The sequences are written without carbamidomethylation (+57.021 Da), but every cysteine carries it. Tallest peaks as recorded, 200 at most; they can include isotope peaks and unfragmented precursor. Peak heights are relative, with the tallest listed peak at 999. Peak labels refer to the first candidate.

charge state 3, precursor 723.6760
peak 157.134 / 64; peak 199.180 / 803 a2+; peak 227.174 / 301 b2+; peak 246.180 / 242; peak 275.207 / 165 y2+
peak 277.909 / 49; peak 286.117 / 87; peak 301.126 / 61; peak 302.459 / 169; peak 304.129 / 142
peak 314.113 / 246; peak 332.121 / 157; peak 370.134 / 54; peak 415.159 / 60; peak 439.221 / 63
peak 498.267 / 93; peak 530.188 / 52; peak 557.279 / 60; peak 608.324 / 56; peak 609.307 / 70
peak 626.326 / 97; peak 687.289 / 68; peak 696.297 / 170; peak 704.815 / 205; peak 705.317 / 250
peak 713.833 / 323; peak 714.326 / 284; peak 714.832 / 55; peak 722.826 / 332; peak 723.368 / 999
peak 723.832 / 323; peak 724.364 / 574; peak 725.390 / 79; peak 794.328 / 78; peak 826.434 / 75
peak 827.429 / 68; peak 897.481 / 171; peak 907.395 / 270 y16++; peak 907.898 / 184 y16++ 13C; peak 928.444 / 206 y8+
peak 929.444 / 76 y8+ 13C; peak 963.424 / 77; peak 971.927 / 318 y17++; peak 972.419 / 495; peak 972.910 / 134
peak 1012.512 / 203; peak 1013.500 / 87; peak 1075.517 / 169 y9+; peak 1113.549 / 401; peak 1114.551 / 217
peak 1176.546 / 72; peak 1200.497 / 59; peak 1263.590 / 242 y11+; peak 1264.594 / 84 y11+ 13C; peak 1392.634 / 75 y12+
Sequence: IIEGSNYESTFGTNEHDKK [90%]
Mods: none; Chemical formula: C93H141N25O35; Monoisotopic mass: 2168.0022 Da; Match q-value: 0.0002; Precursor neutral mass: 2168.006 Da

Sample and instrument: Organism(s): Nasonia vitripennis. Digestion protease: trypsin. MS instrument: Q Exactive HF.